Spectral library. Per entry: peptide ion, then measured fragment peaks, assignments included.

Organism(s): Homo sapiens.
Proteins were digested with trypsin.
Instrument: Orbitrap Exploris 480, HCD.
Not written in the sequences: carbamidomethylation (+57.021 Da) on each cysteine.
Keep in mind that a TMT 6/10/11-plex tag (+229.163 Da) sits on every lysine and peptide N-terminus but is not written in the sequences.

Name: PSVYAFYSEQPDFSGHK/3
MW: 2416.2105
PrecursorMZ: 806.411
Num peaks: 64
110.071 284 imm H
120.081 729 imm F
136.076 771 imm Y
173.150 54
185.092 53 int(PD-CO)
213.086 190 int(PD)
217.082 113 int(SE)
230.170 771 cleaved tag
233.093 48
248.181 236
257.171 99 y2++
285.681 74 y3++
329.197 88 y4++
343.254 67
374.215 74
376.275 546 y1+
380.160 58
402.731 106 y5++
414.255 86 b2+
458.281 84
460.243 64 y6++
473.329 146
485.329 94 a3+
508.771 215 y7++
513.328 511 b3+
562.338 52
563.793 80 y8-H2O++
564.287 112 y8-NH3++
570.356 324 y3+
587.320 48
617.383 93
648.399 53
657.388 358 y4+
676.387 465 b4+
719.444 76
729.399 218
729.899 921
747.423 999 b5+
783.853 51
784.354 70
804.457 236 y5+
849.526 75
866.500 145 a6+
894.492 842 b6+
919.481 146 y6+
1001.522 48
1016.536 623 y7+
1029.541 82
1029.984 60
1057.554 227 b7+
1116.554 69
1121.545 52
1126.577 121 b8-H2O+
1127.573 136 y8-NH3+
1129.561 216
1144.585 170 b8+
1245.631 54 a9+
1255.625 80 b9-H2O+
1273.631 170 b9+
1290.643 61
1300.668 79
1301.674 114
1303.676 136
1401.684 61 b10+
Match confidence: 99%